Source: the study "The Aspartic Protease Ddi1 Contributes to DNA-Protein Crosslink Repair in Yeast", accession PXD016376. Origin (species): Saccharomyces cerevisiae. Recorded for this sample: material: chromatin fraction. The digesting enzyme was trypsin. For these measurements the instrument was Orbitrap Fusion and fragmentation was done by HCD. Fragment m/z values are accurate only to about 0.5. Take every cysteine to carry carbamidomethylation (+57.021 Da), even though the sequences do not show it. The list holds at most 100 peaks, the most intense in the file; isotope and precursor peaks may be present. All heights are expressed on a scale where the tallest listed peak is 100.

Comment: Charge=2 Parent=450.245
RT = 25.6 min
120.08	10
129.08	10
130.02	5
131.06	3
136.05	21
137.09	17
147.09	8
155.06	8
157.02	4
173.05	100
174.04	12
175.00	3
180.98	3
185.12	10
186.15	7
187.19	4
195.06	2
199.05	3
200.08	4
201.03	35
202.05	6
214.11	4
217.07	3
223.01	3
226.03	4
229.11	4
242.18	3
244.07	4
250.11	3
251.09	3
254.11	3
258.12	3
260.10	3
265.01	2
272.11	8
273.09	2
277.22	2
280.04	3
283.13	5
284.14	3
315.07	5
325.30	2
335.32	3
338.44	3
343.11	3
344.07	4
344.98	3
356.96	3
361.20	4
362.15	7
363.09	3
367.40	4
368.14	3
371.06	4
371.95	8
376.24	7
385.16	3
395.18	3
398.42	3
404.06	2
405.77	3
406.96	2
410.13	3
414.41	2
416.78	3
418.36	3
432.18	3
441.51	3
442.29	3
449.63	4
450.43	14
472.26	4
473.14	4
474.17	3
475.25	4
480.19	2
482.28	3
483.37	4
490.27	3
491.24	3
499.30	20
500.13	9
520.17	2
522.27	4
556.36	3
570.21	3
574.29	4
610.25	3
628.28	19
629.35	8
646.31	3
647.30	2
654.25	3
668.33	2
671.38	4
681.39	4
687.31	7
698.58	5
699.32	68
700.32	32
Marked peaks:
* 173.05 = a2
* 185.12 = y1
* 201.03 = b2
* 385.16 = y3
* 499.30 = y4
* 500.13 = y4 M+1
* 628.28 = y5 or b6
* 699.32 = y6
* 700.32 = y6 M+1
Putative IDs:
#1 SLAENLSR[+10.0083] - 99%
Modifications: a heavy SILAC label on R8; Elemental formula: C30[13C]6H64N8[15N]4O14; Theoretical neutral mass: 898.4748 Da; Share of listed intensity explained: 42%; Backbone bonds with an ion: 4 of 7; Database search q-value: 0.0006; Species: Saccharomyces cerevisiae; Observed mass: 898.475 Da